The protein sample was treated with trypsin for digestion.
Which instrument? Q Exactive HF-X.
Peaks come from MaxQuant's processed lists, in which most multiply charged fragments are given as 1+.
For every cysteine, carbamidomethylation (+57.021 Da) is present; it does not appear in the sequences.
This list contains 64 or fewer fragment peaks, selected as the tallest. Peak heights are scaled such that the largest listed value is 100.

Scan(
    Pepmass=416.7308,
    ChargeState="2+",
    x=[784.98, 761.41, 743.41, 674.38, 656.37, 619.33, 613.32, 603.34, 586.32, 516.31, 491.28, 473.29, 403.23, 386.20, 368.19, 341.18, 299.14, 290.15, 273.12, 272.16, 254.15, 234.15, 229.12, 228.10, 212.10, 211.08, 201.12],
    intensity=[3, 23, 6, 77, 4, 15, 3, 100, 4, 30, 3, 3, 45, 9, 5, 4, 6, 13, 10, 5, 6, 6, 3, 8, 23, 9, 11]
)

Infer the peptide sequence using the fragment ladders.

The neutral mass of the precursor (m/z 416.7308, 2+) is 831.447 Da.

Series: y; read from: C-terminus; start: water plus a proton (19.018):
y2 290.15: +271.13 = a gap that may be D + R (this step gives no order)
y3 403.23: +113.08 = L/I
y4 516.31: +113.08 = L/I
y5 603.34: +87.03 = S
y6 674.38: +71.04 = A
y7 761.41: +87.03 = S
The gap from the last y ion to the whole peptide (MH+) is 71.04, which corresponds to A

Sequence with mass gaps: ASASLL<271.13>. L stands for leucine or isoleucine, which have the same mass.

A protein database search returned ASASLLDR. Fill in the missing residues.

271.13 = DR (calculated 271.128)
Whole peptide: calculated 831.445 Da, measured 831.447.

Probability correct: 99%
Interpreted peaks: 201.12 int(SL), 212.10 b3-H2O, 254.15 int(ASL-H2O), 272.16 int(ASL), 273.12 y2-NH3, 290.15 y2, 299.14 b4-H2O, 386.20 y3-NH3, 403.23 y3, 516.31 y4, 586.32 y5-NH3, 603.34 y5, 656.37 y6-H2O, 674.38 y6, 743.41 y7-H2O, 761.41 y7